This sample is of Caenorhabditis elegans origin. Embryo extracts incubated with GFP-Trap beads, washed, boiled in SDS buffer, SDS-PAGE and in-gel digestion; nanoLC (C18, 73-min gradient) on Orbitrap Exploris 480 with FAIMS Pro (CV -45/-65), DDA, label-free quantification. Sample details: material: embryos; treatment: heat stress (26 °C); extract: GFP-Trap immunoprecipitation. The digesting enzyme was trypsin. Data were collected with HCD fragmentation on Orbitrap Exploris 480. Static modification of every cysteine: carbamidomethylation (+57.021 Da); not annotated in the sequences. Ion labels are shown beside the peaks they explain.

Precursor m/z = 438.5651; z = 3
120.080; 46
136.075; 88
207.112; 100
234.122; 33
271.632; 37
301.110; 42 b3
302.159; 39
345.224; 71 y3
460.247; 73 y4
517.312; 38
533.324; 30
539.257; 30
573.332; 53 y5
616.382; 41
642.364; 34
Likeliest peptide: NDAIQQAIDGLR
Match probability: 90%
PTMs: none
Elemental formula: C54H92N18O20
Calculated monoisotopic mass: 1312.6735 Da
Precursor error: -0.0 ppm
Intensity explained: 32%
Backbone bonds with an ion: 4 of 11
Taxon: Caenorhabditis elegans
Order not fixed by the main ion series: N1-A3, I4-A7, G10-R12